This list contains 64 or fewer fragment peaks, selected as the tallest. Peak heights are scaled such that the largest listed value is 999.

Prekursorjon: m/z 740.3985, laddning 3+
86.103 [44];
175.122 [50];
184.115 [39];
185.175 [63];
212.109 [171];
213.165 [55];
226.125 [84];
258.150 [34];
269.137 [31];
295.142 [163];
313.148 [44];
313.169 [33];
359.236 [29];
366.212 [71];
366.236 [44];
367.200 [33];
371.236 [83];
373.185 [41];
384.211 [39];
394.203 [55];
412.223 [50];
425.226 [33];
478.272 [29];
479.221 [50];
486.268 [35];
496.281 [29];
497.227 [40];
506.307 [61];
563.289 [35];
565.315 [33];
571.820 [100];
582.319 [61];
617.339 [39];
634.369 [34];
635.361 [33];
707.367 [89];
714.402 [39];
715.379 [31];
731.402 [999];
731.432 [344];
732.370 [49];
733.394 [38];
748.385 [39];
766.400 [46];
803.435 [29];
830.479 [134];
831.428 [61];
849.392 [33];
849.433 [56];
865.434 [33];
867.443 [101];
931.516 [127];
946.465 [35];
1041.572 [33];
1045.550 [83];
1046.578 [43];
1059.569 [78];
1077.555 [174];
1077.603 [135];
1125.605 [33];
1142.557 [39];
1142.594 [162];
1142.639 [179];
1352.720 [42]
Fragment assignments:
359.236  y3
506.307  y4
634.369  y5
731.432  y6
366.212  y6++
830.479  y7
1142.639  y10
571.820  y10++
371.236  b4
582.319  b6
766.400  b8
867.443  b9
1077.603  b11
617.339  y5-NH3
714.402  y6-NH3
1125.605  y10-NH3
748.385  b8-H2O
849.433  b9-H2O
1059.569  b11-H2O
313.148  int. TPN
373.185  int. PQF
486.268  int. PQFI
Proposed peptides: {"LVGTPNPSTPLPNTVPQFIAR": "99%"}
PTMs: none | Bond coverage: 10 of 20 | From protein: RNA-binding protein with multiple splicing (RBPMS, Q93062) | Species: Homo sapiens

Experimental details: Organism: Homo sapiens. Experimental condition: strain: induced pluripotent stem cell line 606A1, passage 46; material: cell lysate. The digest was prepared with trypsin. Instrument: TripleTOF 5600.